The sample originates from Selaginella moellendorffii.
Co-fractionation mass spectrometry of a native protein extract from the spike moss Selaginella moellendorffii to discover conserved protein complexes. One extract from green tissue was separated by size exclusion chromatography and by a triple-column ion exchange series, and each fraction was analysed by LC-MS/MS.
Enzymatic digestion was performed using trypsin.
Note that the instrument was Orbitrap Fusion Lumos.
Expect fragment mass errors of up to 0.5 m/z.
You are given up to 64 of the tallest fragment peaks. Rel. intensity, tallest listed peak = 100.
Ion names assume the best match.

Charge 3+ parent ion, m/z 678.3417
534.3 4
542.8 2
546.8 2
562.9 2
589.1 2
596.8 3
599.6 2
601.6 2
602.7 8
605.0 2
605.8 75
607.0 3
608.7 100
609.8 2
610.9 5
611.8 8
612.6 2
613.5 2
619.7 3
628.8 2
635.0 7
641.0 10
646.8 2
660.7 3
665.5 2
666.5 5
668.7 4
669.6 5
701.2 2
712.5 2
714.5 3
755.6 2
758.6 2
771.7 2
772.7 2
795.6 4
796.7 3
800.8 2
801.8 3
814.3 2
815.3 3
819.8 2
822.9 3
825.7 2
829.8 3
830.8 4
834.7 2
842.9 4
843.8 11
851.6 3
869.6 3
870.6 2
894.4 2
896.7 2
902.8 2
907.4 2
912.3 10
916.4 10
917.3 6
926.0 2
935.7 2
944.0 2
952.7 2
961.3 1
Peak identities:
mz,ion
843.8,y15(2+)
912.3,y16(2+)
608.7,y16(3+)
641.0,y17(3+)
602.7,y16-H2O(3+) or y16-NH3(3+)
Suggested sequence: IPHGLDAYTLTHSGEFFK
Chance of being right: 90%
Mods: none; Molecular formula: C95H137N23O27; Error: -1.1 ppm; Cleavages seen: 3 of 17; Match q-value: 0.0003; Order taken from the database: G4-K18